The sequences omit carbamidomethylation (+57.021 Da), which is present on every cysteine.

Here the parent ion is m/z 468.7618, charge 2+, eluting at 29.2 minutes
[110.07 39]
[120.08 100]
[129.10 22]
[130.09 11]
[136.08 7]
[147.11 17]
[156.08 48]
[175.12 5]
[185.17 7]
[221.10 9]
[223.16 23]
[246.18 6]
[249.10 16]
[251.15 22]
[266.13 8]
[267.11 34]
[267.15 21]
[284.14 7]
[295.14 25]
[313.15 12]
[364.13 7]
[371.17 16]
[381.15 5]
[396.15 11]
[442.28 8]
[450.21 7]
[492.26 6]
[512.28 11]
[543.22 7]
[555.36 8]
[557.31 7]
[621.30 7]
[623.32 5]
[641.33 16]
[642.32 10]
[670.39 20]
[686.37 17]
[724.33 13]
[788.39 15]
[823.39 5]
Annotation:
  147.11 y1
  686.37 y6
  251.15 b2
  129.10 y1-H2O
  130.09 y1-NH3
  223.16 a2
  110.07 imm(H)
Call: HLPEAELK (doubtful)

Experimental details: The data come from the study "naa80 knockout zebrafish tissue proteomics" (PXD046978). This sample is of Danio rerio origin. Experimental condition: material: gut; genotype: wild type. Protein digestion was performed with trypsin. Spectra were recorded on Orbitrap Exploris 480 using HCD fragmentation.